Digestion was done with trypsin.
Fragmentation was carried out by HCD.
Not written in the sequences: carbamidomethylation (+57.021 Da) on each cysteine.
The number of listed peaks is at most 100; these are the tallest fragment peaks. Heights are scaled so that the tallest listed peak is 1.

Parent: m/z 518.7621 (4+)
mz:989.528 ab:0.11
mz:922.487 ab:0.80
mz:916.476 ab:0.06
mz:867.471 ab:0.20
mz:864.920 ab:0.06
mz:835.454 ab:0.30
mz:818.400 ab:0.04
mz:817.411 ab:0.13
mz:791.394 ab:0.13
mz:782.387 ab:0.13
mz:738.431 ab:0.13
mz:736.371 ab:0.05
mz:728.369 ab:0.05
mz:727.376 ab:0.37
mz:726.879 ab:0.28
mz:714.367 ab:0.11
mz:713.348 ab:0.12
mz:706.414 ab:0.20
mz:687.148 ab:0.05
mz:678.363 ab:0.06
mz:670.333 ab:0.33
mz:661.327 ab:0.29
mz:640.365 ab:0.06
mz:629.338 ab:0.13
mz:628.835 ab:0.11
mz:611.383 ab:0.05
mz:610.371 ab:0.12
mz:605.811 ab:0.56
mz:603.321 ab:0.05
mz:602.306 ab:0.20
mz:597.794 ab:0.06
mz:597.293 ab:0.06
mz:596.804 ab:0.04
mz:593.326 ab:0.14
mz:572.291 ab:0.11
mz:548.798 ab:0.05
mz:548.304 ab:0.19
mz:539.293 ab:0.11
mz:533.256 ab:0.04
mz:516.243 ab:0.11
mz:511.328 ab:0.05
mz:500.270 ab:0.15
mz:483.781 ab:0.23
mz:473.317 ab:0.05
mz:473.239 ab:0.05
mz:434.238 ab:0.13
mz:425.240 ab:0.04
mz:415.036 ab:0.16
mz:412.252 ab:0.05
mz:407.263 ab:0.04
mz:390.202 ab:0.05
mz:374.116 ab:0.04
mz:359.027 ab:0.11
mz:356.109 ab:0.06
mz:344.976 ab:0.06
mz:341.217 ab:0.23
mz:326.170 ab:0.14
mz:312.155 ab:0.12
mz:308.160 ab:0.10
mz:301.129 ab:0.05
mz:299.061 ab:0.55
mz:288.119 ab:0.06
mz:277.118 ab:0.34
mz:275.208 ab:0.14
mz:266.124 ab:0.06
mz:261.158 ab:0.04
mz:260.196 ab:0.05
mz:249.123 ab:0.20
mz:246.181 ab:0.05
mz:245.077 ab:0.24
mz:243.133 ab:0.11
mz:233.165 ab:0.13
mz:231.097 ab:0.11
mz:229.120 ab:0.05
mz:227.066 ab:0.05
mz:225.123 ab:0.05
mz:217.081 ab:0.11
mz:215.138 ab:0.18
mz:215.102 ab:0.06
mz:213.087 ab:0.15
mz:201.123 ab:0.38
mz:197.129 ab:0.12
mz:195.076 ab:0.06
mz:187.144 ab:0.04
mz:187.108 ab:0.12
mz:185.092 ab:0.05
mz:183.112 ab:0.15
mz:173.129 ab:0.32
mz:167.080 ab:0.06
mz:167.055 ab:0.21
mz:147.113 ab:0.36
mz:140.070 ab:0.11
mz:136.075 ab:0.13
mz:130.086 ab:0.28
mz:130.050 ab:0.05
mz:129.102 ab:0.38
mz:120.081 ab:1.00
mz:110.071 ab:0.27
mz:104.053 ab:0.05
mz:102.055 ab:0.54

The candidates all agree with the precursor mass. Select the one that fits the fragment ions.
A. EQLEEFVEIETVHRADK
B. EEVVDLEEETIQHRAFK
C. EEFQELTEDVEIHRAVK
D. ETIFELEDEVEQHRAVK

Answer: D, ETIFELEDEVEQHRAVK.

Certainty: secure, 99%
Identified fragments: {"a1": 102.055, "H immonium": 110.071, "F immonium": 120.081, "y1-H2O": 129.102, "y1-NH3": 130.086, "y1": 147.113, "b2-H2O": 213.087, "b2": 231.097, "y2": 246.181, "b3-H2O": 326.170, "int(EDE-H2O)": 356.109, "int(EDE)": 374.116, "int(IFE)": 390.202, "y7-H2O^2": 425.240, "y7^2": 434.238, "b4-H2O": 473.239, "y4": 473.317, "y8^2": 483.781, "y9-H2O^2": 539.293, "y9^2": 548.304, "y10-H2O^2": 596.804, "y10-NH3^2": 597.293, "y10-NH3^2 13C": 597.794, "y10^2": 605.811, "y5": 610.371, "y11-H2O^2": 661.327, "y11^2": 670.333, "y12^2": 726.879, "y12^2 13C": 727.376, "y6": 738.431, "y13-H2O^2": 782.387, "y13^2": 791.394, "y14^2": 864.920, "y7": 867.471}